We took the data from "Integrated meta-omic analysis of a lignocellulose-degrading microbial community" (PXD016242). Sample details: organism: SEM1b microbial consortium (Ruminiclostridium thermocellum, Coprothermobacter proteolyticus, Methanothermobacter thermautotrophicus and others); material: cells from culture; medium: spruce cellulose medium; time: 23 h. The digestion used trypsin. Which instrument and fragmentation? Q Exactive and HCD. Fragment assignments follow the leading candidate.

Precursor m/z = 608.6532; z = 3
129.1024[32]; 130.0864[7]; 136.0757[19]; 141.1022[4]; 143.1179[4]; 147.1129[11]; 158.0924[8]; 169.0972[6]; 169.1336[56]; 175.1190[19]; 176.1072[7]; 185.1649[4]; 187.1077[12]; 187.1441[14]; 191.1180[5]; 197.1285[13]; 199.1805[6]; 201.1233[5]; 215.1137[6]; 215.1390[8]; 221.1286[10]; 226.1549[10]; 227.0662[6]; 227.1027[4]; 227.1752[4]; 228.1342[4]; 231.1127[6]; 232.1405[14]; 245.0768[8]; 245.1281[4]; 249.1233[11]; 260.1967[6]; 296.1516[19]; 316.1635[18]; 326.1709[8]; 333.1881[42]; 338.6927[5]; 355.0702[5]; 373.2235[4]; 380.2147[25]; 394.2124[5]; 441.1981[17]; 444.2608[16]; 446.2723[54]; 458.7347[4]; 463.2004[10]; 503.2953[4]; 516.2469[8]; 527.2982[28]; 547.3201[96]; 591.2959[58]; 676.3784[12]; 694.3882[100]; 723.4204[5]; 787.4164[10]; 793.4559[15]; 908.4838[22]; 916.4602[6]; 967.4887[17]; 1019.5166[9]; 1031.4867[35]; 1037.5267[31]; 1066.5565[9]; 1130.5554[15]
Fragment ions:
ion	m/z
y1-NH3+	158.0924
internal PV-CO	169.1336
y1+	175.1190
internal TI-CO	187.1441
internal PV	197.1285
y2-NH3+	215.1137
internal TI	215.1390
internal FT-CO	221.1286
b2+	226.1549
internal ED-H2O	227.0662
internal FT-H2O	231.1127
y2+	232.1405
internal ED	245.0768
internal PF	245.1281
internal FT	249.1233
b5++	296.1516
y3-NH3+	316.1635
internal PVE	326.1709
y3+	333.1881
y6-H2O++	338.6927
b3+	373.2235
b7++	394.2124
internal PVED	441.1981
b4+	444.2608
y4+	446.2723
b8++	458.7347
internal PFAM[Oxidation]	463.2004
b9++	516.2469
b5-CH4SO+	527.2982
y5+	547.3201
b5+	591.2959
y6-H2O+	676.3784
y6+	694.3882
b7-CH4SO+	723.4204
b7+	787.4164
y7+	793.4559
y8+	908.4838
b8+	916.4602
b9-CH4SO+	967.4887
y9-H2O+	1019.5166
b9+	1031.4867
y9+	1037.5267
b10-CH4SO+	1066.5565
b10+	1130.5554
Hits:
1) KPFAM[Oxidation]PVEDVFTITGR, 99%
PTMs: oxidation on M5
Elemental formula: C83H130N20O24S
Monoisotopic mass: 1822.9288 Da
Share of listed intensity explained: 83%
Bonds covered: 13 of 15
Source protein: Elongation factor Tu (tuf, A3DJ00)
Neutral mass: 1822.938 Da
Specificity: one end was not made by the enzyme
Residues whose order the peaks leave open: K1-P2, P6-V7